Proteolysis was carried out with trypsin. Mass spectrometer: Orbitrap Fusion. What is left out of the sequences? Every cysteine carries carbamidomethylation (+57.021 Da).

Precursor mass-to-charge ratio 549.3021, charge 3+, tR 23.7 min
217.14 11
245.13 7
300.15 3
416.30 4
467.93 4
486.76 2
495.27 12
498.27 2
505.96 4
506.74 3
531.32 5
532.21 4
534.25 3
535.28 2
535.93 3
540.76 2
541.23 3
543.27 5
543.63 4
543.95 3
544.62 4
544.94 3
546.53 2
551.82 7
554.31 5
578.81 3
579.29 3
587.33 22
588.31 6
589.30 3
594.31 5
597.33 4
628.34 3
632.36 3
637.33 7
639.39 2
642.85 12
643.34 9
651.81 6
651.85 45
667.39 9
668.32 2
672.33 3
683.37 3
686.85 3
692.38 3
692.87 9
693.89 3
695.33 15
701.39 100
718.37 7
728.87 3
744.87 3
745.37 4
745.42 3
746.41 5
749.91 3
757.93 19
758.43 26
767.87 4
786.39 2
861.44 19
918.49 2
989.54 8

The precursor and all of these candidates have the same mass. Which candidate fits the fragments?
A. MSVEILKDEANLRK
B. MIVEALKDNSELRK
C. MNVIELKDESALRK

B, peptide MIVEALKDNSELRK. Count the b and y ions that match: 2 for A, 12 for B and 2 for C.

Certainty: 99%
Assigned peaks:
mz,ion
217.14,a_2
245.13,b_2
300.15,internal-VEA
416.30,y_3
467.93,y_12^3
486.76,y_8-NH3^2
495.27,y_8^2
543.63,p-NH3^3
551.82,y_9^2
578.81,y_10-NH3^2
587.33,y_10^2
632.36,y_5
642.85,y_11-H2O^2
643.34,y_11-NH3^2
651.85,y_11^2
692.38,y_12-H2O^2
692.87,y_12-NH3^2
701.39,y_12^2
746.41,y_6
757.93,y_13^2
758.43,y_13^2 iso1
861.44,y_7
989.54,y_8